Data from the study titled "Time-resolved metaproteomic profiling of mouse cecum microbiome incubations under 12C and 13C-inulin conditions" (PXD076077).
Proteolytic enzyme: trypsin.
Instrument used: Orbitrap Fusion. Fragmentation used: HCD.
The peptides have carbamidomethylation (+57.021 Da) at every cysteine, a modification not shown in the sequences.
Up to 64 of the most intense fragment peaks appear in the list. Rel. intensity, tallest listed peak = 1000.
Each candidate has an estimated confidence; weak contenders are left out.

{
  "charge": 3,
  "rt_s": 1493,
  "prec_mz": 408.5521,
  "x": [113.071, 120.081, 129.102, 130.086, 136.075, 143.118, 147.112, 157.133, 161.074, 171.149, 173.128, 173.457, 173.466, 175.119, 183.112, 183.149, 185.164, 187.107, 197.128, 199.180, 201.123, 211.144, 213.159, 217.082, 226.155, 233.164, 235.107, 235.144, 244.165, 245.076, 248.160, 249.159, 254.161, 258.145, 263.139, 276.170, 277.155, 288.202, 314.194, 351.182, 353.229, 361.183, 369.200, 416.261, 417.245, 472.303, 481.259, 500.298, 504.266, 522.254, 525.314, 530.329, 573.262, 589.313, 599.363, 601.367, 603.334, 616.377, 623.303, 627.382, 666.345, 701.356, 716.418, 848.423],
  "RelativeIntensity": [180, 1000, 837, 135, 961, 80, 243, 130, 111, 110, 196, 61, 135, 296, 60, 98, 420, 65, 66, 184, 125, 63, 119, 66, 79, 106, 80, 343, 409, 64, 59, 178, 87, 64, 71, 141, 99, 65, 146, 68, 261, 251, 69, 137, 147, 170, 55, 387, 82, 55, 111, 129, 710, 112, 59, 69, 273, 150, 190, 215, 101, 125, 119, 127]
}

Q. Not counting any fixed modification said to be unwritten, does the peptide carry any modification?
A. No, nothing to report.

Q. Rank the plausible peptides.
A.
  VYLFKPDGER | 99%

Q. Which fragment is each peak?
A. 175.119 y1, 361.183 y3, 573.262 y5, 701.356 y6, 351.182 y6²⁺, 848.423 y7, 481.259 y8²⁺, 263.139 b2, 235.144 a2, 120.081 imm. F, 136.075 imm. Y